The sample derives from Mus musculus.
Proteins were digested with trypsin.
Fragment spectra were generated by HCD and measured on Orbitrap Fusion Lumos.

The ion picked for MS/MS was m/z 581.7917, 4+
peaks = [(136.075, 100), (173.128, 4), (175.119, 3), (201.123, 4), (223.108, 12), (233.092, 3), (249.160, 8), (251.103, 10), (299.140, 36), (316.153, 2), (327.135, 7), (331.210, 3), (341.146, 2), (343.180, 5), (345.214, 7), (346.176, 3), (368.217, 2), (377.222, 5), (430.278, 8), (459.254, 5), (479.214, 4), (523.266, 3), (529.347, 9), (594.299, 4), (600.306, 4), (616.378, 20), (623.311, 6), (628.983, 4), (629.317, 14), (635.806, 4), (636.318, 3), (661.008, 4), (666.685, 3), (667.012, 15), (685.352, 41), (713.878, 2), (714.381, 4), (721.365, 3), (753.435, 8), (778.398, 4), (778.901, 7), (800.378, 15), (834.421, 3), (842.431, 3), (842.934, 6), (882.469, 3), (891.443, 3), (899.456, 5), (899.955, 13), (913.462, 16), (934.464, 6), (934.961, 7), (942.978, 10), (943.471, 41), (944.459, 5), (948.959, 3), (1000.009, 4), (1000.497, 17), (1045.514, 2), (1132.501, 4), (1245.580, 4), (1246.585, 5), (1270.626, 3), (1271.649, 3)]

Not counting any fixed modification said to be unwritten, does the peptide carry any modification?
No, nothing to report.

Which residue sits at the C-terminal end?
Arginine (R).

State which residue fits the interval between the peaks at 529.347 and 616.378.
That is a gap of 87.031, so it matches serine (S) (residue mass 87.032).

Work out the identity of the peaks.
136.08 = imm(Y) | 173.13 = internal LS-CO | 175.12 = y1 | 201.12 = internal LS | 299.14 = a2 | 327.14 = b2 | 331.21 = y3 | 368.22 = y7-H2O²⁺ | 377.22 = y7²⁺ | 430.28 = y4 | 529.35 = y5 | 616.38 = y6 | 628.98 = y16³⁺ | 666.69 = y17³⁺ | 713.88 = y12²⁺ | 714.38 = y12²⁺ 13C | 753.44 = y7 | 778.40 = y13²⁺ | 778.90 = y13²⁺ 13C | 842.43 = y14²⁺ | 842.93 = y14²⁺ 13C | 882.47 = y8 | 899.46 = y15²⁺ | 934.46 = y16-NH3²⁺ | 934.96 = y16-NH3²⁺ 13C | 942.98 = y16²⁺

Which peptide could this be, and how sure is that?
{"YYLSNQERPQYEHSVVVGR": 0.99}
Another precursor seems to contribute: YSLDPENPTK, charge 2, m/z 582.28; its peaks: 251.10 = b2 | 345.21 = y3 | 459.25 = y4 | 479.21 = b4 | 685.35 = y6 | 800.38 = y7 | 913.46 = y8 | 1000.50 = y9